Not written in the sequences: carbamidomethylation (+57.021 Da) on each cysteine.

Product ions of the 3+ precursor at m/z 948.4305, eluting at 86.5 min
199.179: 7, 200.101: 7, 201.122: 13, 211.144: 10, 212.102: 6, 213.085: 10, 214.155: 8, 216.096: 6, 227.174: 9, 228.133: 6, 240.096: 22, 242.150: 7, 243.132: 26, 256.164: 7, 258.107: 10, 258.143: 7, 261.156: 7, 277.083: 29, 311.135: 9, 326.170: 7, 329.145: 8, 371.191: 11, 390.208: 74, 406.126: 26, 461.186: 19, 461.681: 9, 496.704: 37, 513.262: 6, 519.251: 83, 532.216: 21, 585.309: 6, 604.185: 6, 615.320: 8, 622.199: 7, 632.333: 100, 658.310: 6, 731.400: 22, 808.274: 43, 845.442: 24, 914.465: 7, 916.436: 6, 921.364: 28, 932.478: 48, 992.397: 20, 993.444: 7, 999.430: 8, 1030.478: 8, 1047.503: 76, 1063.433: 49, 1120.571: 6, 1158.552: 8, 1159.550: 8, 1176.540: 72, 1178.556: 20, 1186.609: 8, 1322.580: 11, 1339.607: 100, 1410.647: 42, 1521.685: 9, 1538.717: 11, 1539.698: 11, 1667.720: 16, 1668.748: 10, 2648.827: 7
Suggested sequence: unknown

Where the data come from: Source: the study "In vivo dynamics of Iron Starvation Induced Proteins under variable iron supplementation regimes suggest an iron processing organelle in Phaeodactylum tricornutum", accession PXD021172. Species: Phaeodactylum tricornutum. Sample details: material: cells. Proteins were proteolysed with trypsin. The mass spectrometer was Q Exactive Plus.